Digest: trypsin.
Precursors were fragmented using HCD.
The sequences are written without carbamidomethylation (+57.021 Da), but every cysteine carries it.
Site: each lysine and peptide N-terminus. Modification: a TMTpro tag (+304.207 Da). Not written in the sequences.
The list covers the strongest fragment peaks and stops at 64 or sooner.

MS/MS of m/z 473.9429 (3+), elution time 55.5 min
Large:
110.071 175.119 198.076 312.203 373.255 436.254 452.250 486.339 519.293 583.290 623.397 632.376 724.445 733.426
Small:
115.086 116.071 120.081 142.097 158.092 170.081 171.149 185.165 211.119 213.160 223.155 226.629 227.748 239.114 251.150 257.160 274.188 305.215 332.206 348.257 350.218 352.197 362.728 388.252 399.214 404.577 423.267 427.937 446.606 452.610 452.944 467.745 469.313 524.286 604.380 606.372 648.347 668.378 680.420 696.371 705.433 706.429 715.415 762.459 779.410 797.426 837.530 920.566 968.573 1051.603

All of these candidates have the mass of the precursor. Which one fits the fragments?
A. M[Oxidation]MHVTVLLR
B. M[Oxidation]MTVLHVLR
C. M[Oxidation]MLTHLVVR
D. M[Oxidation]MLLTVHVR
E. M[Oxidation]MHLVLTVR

The answer is C, M[Oxidation]MLTHLVVR. Ion matches (b and y): 5 for A, 5 for B, 16 for C, 9 for D and 6 for E.

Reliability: 98%
Peak assignments:
- 110.07: Imm-H
- 486.34: y4+
- 623.40: y5+
- 373.26: y3+
- 724.45: y6+
- 175.12: y1+
- 583.29: b2+
- 519.29: b2-CH4SO+
- 312.20: y5++
- 452.25: b1+
- 733.43: b4-CH4SO+
- 632.38: b3-CH4SO+
- 837.53: y7+
- 251.15: HL internal
- 257.16: y2-NH3+
- 352.20: LTH internal
- 696.37: b3+
- 452.94: p-CH4SO+++ isotope
- 239.11: TH internal
- 305.22: tag ion
- 223.16: HL-CO internal
- 274.19: y2+
- 968.57: y8+
- 452.61: p-CH4SO+++
- 797.43: b4+
- 779.41: b4-H2O+
- 467.75: b5++
- 158.09: y1-NH3+
- 668.38: a3+
- 211.12: TH-CO internal
- 706.43: y6-H2O+
- 350.22: HLV internal
- 185.17: LV-CO internal
- 362.73: y6++
- 469.31: y4-NH3+
- 213.16: LV internal
- 524.29: b6++
- 606.37: y5-NH3+